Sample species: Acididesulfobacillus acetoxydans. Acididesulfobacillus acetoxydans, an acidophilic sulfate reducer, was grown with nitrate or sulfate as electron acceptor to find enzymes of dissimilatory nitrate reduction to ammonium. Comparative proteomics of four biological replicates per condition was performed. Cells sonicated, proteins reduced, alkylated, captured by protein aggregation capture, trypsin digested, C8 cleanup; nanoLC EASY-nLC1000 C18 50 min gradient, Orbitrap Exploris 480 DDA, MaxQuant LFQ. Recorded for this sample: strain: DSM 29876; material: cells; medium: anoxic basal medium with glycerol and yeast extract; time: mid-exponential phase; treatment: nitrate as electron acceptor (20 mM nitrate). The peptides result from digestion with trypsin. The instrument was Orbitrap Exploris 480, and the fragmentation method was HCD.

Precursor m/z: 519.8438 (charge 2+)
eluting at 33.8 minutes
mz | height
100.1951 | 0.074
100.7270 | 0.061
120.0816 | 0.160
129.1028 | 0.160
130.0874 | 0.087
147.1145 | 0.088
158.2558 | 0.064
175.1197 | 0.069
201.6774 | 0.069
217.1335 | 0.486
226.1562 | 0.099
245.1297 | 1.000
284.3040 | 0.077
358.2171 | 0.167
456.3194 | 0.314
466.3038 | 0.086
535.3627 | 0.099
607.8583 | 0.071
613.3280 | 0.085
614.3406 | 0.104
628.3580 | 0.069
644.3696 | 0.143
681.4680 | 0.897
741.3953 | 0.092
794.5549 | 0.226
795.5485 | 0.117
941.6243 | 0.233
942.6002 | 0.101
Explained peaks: y1 +K at 147.1145; y4 +PLV at 456.3194; y6 +PK at 681.4680; y7 +L at 794.5549; y8 +F at 941.6243; b2 +PF at 245.1297; b3 +L at 358.2171; y1-H2O at 129.1028; y1-NH3 at 130.0874; a2 at 217.1335; int PK at 226.1562; int PKPLV at 535.3627; immonium F at 120.0816
Potential peptides:
  PFLPKPLVK: 99%
Elemental formula: C53H87N11O10; Calculated mass: 1037.6637 Da; Error: +9.0 ppm; Intensity explained: 76%; Bond coverage: 5 of 8; From protein: Probable glycine dehydrogenase (decarboxylating) subunit 2 (gcvPB, A0A8S0X104); Measured neutral mass: 1037.673 Da